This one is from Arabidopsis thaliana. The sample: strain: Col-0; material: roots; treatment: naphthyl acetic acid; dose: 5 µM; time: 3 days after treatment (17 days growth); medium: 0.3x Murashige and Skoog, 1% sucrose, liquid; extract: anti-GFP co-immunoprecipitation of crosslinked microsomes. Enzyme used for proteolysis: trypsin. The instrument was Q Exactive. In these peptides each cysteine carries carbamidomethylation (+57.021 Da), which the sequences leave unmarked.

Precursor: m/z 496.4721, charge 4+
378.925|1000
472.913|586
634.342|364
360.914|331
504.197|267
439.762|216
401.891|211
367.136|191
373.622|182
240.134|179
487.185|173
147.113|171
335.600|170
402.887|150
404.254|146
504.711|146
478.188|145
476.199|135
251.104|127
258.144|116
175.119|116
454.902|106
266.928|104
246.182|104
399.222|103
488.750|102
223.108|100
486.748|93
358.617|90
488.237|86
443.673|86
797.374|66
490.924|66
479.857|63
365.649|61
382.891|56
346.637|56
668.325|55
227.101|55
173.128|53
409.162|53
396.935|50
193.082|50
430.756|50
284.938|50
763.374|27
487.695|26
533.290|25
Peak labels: 147.113 = y1 +K | 404.254 = y3 +KE | 533.290 = y4 +E | 634.342 = y5 +T | 763.374 = y6 +E | 367.136 = b3 +DNH | 504.197 = b4 +H | 365.649 = b6^2 +PE | 409.162 = b7^2 +S | 258.144 = y2-H2O | 488.237 = y8-NH3^2 | 443.673 = b8-H2O^2 | 487.185 = b9-H2O^2 | 476.199 = a4
Possible peptides:
* DNHHPESSSQTETEKEK, 99%
PTMs: none
Molecular formula: C79H123N25O35
Mass error: -1.0 ppm
Share of listed intensity explained: 27%
Bond coverage: 9 of 16
Protein: 1-acyl-sn-glycerol-3-phosphate acyltransferase 2 (LPAT2, Q8LG50)
Organism: Arabidopsis thaliana
Precursor neutral mass: 1981.859 Da